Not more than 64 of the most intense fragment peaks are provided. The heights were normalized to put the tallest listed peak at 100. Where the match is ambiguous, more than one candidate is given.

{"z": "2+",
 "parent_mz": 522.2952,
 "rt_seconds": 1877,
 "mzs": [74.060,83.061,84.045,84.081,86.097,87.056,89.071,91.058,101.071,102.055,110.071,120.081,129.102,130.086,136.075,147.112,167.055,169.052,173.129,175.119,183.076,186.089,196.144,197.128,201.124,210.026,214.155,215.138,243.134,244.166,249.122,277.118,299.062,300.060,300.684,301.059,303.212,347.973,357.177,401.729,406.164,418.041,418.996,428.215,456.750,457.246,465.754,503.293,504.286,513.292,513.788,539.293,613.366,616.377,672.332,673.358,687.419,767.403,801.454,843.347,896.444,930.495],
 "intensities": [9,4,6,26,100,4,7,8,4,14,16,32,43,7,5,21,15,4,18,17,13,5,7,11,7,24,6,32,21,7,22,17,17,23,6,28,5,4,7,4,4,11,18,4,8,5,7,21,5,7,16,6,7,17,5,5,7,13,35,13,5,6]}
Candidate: IENAIAERK
Posterior probability: 0.99
Modified residues: none
Explained intensity: 49%
Bond coverage: 7 of 8
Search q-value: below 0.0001
Source protein: Eukaryotic translation initiation factor 3 subunit A (eIF3a, Q9VN25)
Position in protein: 736-744
Observed mass: 1042.576 Da
Order not fixed by the main ion series: A6-E7
Matched peaks: {"84.045": "imm(E-H2O)", "84.081": "imm(K-NH3)", "86.097": "imm(L/I)", "87.056": "imm(N)", "102.055": "imm(E)", "129.102": "y1-H2O", "130.086": "y1-NH3", "147.112": "y1", "215.138": "a2", "243.134": "b2", "303.212": "y2", "357.177": "b3", "428.215": "b4", "456.750": "y8-H2O^2", "457.246": "y8-NH3^2", "465.754": "y8^2", "503.293": "y4", "513.292": "precursor-H2O^2", "513.788": "precursor-NH3^2", "616.377": "y5", "687.419": "y6", "801.454": "y7", "930.495": "y8"}
Probably mixed in: FEEVASHPK, 2+, precursor 522.26. Ions: y2 244.166, b2 277.118, b3 406.164, y5 539.293, y7 767.403, y8 896.444

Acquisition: Biological source: Drosophila melanogaster. The sample: material: whole larvae lysate; extract: anti-Myc immunoprecipitation. Proteolysis: trypsin. The peptides were measured on Q Exactive.